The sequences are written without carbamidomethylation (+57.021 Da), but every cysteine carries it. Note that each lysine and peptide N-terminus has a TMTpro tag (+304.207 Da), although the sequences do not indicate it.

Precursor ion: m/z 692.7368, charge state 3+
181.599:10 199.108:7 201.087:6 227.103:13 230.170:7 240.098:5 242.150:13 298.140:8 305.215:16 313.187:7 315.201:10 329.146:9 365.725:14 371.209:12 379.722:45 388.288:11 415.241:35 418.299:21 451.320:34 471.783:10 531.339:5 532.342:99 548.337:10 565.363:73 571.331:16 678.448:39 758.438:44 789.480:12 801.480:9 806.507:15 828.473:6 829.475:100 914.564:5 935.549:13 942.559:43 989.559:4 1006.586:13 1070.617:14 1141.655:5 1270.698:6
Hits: {"LNPEALQAEQLNK": 0.99}
Modifications: only the fixed ones | Mass error: +0.7 ppm | Explained intensity: 77% | Cleavages seen: 11 of 12 | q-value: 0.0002 | From protein: Zinc finger transcription factor Trps1 (Trps1, Q925H1) | Location: 953-965 | Taxon: Mus musculus | Precursor neutral mass: 2075.189 Da
Explained peaks:
m/z 451.320: y1
m/z 565.363: y2
m/z 678.448: y3
m/z 806.507: y4
m/z 935.549: y5
m/z 1006.586: y6
m/z 418.299: b1
m/z 532.342: b2
m/z 758.438: b4
m/z 829.475: b5
m/z 942.559: b6
m/z 1070.617: b7
m/z 1141.655: b8
m/z 1270.698: b9
m/z 548.337: y2-NH3
m/z 789.480: y4-NH3
m/z 989.559: y6-NH3
m/z 801.480: a5
m/z 914.564: a6
m/z 199.108: internal PE-CO
m/z 201.087: internal EA
m/z 227.103: internal PE
m/z 242.150: internal LQ
m/z 298.140: internal PEA
m/z 313.187: internal ALQ
m/z 329.146: internal QAE
m/z 305.215: tag ion

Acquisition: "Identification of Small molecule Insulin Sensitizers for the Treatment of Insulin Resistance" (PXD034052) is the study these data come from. The origin of the sample is Mus musculus. Reduction, alkylation, SP3 cleanup, trypsin/Lys-C digestion, TMTpro-16plex labelling, pooling, basic pH reverse-phase fractionation (24 fractions, 12 analysed), stage-tip desalting, LC-MS/MS on Orbitrap Eclipse. Sample conditions: multiplex: pooled TMTpro-16plex channels of mixed experimental conditions. The digestion used trypsin. Setup: Orbitrap Eclipse, HCD.